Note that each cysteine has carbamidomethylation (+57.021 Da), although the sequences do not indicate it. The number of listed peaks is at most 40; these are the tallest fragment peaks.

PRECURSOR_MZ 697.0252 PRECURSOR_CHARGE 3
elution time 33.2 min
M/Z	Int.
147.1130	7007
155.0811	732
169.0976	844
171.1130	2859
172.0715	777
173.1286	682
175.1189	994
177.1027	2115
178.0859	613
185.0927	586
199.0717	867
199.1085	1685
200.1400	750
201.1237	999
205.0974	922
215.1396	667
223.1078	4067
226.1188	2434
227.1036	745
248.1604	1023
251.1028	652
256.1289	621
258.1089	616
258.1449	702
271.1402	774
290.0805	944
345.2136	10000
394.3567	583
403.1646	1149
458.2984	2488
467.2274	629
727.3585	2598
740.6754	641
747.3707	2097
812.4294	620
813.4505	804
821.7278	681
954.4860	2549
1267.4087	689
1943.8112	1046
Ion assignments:
y1+	147.11
int. GI	171.11
int. GF-CO	177.10
int. PT	199.11
int. GF	205.10
int. PE	227.10
y2+	248.16
int. CE	290.08
y3+	345.21
int. LCE	403.16
y4+	458.30
b7+	727.36
y6+	747.37
b10+	954.49
Possible peptides:
- RPEVMGGIGGFGALCELPTK: very likely, 90%
Modified residues: only the fixed ones
Chemical formula: C91H149N25O27S2
Calculated monoisotopic mass: 2088.0496 Da
Mass error: +2.0 ppm
Neutral mass: 2088.054 Da

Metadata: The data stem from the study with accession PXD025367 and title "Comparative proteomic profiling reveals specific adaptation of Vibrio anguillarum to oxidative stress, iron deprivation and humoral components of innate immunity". Sample from Vibrio anguillarum. Proteolysis: trypsin. Instrument: Q Exactive; fragmentation: HCD.